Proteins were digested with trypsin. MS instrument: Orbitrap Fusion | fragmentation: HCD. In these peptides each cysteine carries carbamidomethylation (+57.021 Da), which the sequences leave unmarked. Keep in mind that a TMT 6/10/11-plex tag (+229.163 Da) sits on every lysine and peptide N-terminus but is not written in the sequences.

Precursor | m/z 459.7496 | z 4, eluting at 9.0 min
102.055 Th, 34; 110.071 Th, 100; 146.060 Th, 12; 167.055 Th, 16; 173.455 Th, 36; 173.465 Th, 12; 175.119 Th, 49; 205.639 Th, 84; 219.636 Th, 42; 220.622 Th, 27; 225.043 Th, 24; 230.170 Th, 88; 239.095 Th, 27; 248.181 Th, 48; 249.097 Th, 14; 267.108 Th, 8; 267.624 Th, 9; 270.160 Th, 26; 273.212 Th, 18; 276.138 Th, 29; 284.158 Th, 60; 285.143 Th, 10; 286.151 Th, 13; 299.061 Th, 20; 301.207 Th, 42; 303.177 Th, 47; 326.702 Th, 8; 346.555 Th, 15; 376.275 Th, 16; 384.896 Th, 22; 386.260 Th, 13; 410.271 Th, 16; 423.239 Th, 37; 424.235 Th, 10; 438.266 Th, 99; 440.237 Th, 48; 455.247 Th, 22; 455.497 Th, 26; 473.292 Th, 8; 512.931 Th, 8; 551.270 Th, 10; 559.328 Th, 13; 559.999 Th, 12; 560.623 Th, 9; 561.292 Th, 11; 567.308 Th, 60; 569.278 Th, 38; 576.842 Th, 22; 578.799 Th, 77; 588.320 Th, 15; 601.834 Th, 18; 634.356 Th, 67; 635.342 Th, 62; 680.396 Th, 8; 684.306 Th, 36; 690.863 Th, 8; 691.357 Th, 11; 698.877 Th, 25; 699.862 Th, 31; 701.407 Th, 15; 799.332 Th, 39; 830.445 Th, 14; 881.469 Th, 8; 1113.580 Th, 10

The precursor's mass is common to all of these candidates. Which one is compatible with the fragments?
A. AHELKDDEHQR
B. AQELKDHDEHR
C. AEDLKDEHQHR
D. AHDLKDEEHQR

A: AHELKDDEHQR. Matches (b and y ions) = 23 for A, 2 for B, 5 for C and 13 for D.

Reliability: firm
Matched peaks:
* 102.055 = imm(E)
* 110.071 = imm(H)
* 175.119 = y1+
* 219.636 = b2++
* 220.622 = y3++
* 230.170 = whole tag
* 249.097 = int HE-H2O
* 267.108 = int HE
* 273.212 = a1+
* 276.138 = y4-H2O++
* 284.158 = b3++
* 285.143 = y4++
* 286.151 = y2-NH3+
* 301.207 = b1+
* 303.177 = y2+
* 346.555 = b5+++
* 384.896 = b6+++
* 410.271 = a2+
* 423.239 = b7+++
* 438.266 = b2+
* 440.237 = y3+
* 455.247 = prec-H2O++++
* 455.497 = prec-NH3++++
* 473.292 = int KD
* 551.270 = y4-H2O+
* 567.308 = b3+
* 569.278 = y4+
* 576.842 = b6++
* 578.799 = y7++
* 588.320 = int KDD
* 634.356 = b7++
* 635.342 = y8++
* 680.396 = b4+
* 684.306 = y5+
* 690.863 = y9-H2O++
* 698.877 = b8++
* 699.862 = y9++
* 701.407 = int LKDD
* 799.332 = y6+